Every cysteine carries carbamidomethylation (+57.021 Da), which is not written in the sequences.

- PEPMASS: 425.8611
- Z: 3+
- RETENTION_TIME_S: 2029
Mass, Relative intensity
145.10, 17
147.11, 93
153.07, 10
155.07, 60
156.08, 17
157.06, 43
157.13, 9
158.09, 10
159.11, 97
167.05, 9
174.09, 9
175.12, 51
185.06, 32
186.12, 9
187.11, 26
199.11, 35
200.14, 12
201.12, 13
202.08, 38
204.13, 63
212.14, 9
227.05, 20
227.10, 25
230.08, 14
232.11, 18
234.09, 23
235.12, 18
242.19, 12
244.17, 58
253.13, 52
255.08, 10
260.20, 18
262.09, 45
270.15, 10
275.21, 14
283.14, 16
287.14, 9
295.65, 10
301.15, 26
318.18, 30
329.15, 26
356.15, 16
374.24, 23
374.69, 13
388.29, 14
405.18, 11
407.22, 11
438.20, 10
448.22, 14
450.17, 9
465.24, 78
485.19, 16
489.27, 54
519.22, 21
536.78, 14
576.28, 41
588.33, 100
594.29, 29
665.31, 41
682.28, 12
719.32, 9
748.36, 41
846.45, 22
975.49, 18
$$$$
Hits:
1. M[Oxidation]KENYEFNGK [99%]
PTMs: oxidation on M1 | Monoisotopic mass: 1274.5601 Da | Order not fixed by the main ion series: M1-E3
Peak labels: 147.11 (y1); 204.13 (y2); 318.18 (y3); 465.24 (y4); 594.29 (y5); 405.18 (b3); 519.22 (b4); 682.28 (b5); 186.12 (y2-H2O); 187.11 (y2-NH3); 301.15 (y3-NH3); 448.22 (y4-NH3); 576.28 (y5-H2O); 212.14 (b2-CH4SO)

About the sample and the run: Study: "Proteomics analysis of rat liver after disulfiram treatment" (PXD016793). Organism of origin: Rattus norvegicus. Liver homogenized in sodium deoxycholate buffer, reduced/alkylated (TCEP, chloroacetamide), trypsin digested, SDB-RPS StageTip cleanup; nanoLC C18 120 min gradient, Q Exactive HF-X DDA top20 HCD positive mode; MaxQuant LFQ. Sample details: strain: Sprague-Dawley; material: liver; treatment: disulfiram; dose: 100 mg/kg body weight; medium: standard diet; time: 12 weeks. Protein cleavage by trypsin. Precursors were fragmented using HCD.